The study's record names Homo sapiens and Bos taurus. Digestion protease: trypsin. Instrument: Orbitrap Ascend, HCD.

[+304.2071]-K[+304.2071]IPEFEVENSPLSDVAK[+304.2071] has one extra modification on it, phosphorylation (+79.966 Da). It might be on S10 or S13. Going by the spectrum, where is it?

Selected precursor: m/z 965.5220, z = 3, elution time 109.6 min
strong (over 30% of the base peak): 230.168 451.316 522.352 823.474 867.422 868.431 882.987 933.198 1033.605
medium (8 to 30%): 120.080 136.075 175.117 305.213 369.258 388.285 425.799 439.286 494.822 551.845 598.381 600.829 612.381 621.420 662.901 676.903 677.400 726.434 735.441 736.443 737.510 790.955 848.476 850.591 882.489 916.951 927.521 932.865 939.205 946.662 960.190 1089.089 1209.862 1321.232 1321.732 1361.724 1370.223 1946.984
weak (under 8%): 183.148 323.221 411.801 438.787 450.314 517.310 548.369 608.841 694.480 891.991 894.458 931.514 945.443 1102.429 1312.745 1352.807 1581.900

Ion(s) y7 2+ at 517.310, y5 at 823.474 and y7 at 1033.605: match for S10, no match for S13. Answer: S10 ([+304.2071]-K[+304.2071]IPEFEVENS[+79.9663]PLSDVAK[+304.2071]).

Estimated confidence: high, 99%
Peaks accounted for: 451.316 = y1, 522.352 = y2, 621.420 = y3, 736.443 = y4, 823.474 = y5, 1033.605 = y7, 517.310 = y7 2+, 737.510 = b1, 369.258 = b1 2+, 850.591 = b2, 425.799 = b2 2+, 612.381 = b5 2+, 676.903 = b6 2+, 726.434 = b7 2+, 790.955 = b8 2+, 608.841 = y9-H3PO4 2+, 1946.984 = y15-H3PO4, 882.489 = b10-H3PO4 2+, 932.865 = precursor-H3PO4 3+, 120.080 = Imm-F, 305.213 = cleaved tag, 677.400 = b6 2+ isotope, 882.987 = b10-H3PO4 2+ isotope